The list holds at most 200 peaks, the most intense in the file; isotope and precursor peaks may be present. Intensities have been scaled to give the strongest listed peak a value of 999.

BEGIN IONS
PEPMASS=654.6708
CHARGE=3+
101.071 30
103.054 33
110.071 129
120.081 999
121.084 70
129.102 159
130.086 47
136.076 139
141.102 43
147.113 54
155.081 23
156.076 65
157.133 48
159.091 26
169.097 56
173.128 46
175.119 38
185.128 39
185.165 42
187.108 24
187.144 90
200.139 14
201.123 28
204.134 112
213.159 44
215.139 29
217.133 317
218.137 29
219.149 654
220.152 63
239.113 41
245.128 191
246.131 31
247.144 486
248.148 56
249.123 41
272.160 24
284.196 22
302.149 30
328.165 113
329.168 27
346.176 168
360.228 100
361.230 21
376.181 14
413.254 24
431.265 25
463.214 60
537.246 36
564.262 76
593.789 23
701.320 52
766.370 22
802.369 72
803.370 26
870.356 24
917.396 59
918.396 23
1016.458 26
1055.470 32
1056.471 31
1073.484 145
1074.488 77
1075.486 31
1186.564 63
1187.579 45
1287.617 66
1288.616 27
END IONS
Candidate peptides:
1) FVLAPFTLGVDTHTSGDGK [0.99]
Mods: none; Formula: C89H136N22O28; Calculated monoisotopic mass: 1960.9894 Da; Organism: Rattus norvegicus; Measured neutral mass: 1960.991 Da; Order taken from the database: F1-V2, P5-F6, G16-D17
Fragment annotation: 147.113 is y1, 204.134 is y2, 376.181 is y4, 463.214 is y5, 564.262 is y6, 701.320 is y7, 802.369 is y8, 917.396 is y9, 1016.458 is y10, 1073.484 is y11, 537.246 is y11(2+), 1186.564 is y12, 593.789 is y12(2+), 1287.617 is y13, 766.370 is y15(2+), 247.144 is b2, 360.228 is b3, 431.265 is b4, 129.102 is y1-18, 130.086 is y1-17, 187.108 is y2-17, 1055.470 is y11-18, 413.254 is b4-18, 219.149 is a2, 141.102 is int. AP-28, 157.133 is int. LA-28, 169.097 is int. AP, 185.128 is int. LA, 185.165 is int. VL-28, 187.144 is int. TL-28, 213.159 is int. VL, 215.139 is int. TL, 217.133 is int. PF-28, 239.113 is int. TH, 245.128 is int. PF, 249.123 is int. FT, 272.160 is int. TLG, 284.196 is int. VLA, 328.165 is int. PFT-18, 346.176 is int. PFT, 110.071 is imm(H), 120.081 is imm(F), 121.084 is imm(F) iso1, 218.137 is int. PF-28 iso1, 220.152 is a2 iso1, 246.131 is int. PF iso1, 248.148 is b2 iso1, 329.168 is int. PFT-18 iso1, 361.230 is b3 iso1, 803.370 is y8 iso1, 918.396 is y9 iso1, 1056.471 is y11-18 iso1, 1074.488 is y11 iso1, 1075.486 is y11 iso2, 1288.616 is y13 iso1

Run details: The sample was sourced from Rattus norvegicus. Sample details: method: nanoLC-MS/MS, data-dependent acquisition, label-free. The protein sample was treated with trypsin for digestion.